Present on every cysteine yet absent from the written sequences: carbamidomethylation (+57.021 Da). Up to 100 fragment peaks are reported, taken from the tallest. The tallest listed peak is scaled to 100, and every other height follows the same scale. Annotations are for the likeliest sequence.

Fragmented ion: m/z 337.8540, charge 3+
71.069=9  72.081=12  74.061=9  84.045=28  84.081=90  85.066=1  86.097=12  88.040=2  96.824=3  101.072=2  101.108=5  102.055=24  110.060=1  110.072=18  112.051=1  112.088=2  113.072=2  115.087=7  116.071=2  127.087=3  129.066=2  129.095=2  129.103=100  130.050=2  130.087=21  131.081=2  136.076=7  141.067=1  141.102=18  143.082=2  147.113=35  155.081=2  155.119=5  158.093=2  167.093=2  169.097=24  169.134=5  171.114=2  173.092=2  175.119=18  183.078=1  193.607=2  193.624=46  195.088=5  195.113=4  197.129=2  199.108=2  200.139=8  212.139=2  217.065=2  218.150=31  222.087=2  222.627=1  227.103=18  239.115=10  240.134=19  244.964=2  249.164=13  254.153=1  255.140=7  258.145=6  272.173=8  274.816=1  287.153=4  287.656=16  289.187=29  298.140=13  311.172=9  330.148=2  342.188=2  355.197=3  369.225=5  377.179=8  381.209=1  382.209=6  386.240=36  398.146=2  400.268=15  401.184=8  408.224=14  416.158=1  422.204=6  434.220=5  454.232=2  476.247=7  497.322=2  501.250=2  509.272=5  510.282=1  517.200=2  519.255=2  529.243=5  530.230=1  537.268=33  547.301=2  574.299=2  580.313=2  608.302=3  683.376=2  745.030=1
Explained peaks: 74.061 [y(1)(2+)], 84.045 [E-18 immonium], 84.081 [K-17 immonium], 101.108 [K immonium], 102.055 [a(1)], 129.103 [y(1)-18], 130.087 [y(1)-17], 147.113 [y(1)], 173.092 [a(2)], 183.078 [b(2)-18], 193.624 [y(4)(2+)], 200.139 [y(2)-18], 218.150 [y(2)], 240.134 [internal APA], 289.187 [y(3)], 298.140 [internal PEA], 311.172 [b(3)-18], 342.188 [y(7)(2+)], 355.197 [internal KPE], 386.240 [y(4)], 408.224 [b(4)-18], 537.268 [b(5)-18], 608.302 [b(6)-18], 683.376 [y(7)]
Proposed peptide: EAKPEAPAAK, probability 98%
Modified residues: none
Elemental formula: C44H74N12O15
Explained intensity: 60%

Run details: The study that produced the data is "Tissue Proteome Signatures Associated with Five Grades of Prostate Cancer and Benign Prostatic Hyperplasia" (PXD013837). Material from Homo sapiens was analysed. Conditions of this sample: material: prostate tissue; clinical group: benign prostatic hyperplasia. Cleaved with trypsin. The instrument in this experiment was Q Exactive; ions were fragmented by HCD.